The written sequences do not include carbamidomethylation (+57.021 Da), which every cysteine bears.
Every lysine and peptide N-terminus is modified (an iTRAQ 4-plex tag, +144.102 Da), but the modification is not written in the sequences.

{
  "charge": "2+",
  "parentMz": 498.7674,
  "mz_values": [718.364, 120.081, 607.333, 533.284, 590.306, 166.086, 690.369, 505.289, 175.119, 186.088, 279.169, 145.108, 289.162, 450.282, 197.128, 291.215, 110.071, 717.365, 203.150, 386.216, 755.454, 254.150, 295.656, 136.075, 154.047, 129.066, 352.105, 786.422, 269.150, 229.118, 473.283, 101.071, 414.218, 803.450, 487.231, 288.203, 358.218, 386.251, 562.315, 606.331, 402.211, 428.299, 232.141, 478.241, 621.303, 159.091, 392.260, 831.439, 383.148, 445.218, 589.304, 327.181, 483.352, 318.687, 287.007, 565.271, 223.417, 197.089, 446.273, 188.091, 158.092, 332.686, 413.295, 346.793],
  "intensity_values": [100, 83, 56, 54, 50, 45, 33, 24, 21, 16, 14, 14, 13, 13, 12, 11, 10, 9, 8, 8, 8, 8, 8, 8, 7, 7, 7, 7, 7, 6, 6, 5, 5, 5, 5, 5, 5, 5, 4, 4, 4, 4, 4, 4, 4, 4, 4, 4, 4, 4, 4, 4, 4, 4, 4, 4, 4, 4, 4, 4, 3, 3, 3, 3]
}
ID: SGPFGQIF
How sure: toss-up, 50%
Also possible: SGPFGQLF - toss-up, 50%
Observed mass: 995.520 Da
Matched peaks (best match): 101.071 [immonium Q]; 120.081 [immonium F]; 145.108 [whole tag]; 158.092 [int GQ-CO]; 166.086 [y(1)]; 186.088 [int GQ]; 232.141 [b(1)]; 279.169 [y(2)]; 289.162 [b(2)]; 358.218 [a(3)]; 386.216 [b(3)]; 505.289 [a(4)]; 533.284 [b(4)]; 590.306 [b(5)]; 690.369 [a(6)]; 718.364 [b(6)]; 803.450 [a(7)]; 831.439 [b(7)]

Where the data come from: Species of origin: Mus musculus. The sample: material: sperm; itraq mix: Cmtm4 knockout and wild type. The peptides come from proteins digested with trypsin. Instrument = Q Exactive.